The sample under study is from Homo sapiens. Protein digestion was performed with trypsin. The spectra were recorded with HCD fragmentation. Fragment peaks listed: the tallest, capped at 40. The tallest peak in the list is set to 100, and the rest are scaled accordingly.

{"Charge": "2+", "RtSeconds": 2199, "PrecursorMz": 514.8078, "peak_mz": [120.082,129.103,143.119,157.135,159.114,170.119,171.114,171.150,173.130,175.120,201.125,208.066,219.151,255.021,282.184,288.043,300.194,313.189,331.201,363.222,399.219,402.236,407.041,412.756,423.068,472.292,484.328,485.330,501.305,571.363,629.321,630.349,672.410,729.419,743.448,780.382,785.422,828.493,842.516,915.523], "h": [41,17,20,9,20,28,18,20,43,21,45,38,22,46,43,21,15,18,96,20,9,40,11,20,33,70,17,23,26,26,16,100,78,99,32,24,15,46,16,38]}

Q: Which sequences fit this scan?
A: LSVVEVAPSK [near certain, 99%]

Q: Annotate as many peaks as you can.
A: 630.349 (y6), 729.419 (y7), 331.201 (y3), 828.493 (y8), 201.125 (b2), 173.130 (a2), 282.184 (b3-H2O), 402.236 (y4), 915.523 (y9), 501.305 (y5), 143.119 (int VA-CO), 313.189 (y3-H2O), 171.114 (int VA), 129.103 (y1-H2O), 300.194 (b3)

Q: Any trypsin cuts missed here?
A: There are none.

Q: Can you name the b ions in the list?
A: b2 and b3.